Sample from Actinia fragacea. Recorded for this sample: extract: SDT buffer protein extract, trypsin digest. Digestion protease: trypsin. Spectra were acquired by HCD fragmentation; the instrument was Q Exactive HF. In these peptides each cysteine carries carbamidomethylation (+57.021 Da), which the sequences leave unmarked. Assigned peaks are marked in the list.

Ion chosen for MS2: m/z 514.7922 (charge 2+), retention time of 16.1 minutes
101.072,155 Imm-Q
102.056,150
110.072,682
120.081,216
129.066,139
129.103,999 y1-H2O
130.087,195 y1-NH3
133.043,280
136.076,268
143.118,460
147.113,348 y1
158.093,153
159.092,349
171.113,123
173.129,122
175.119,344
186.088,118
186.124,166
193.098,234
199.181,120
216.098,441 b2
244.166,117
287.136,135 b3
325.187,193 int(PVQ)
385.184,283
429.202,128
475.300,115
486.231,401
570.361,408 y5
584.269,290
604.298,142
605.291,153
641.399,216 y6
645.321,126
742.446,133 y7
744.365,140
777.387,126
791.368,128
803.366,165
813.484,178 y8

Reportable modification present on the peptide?
The answer is no.

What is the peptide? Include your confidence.
TNATAPVQVK (very strong)

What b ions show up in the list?
b2 and b3.

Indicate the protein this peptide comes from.
Metacaspase-1-like isoform X1 (LOC116300571, A0A6P8IAV3, Actinia tenebrosa), residues 265 to 274.

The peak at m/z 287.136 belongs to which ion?
That peak, m/z 287.136, is b3: the first 3 residues (TNA), charge 1+.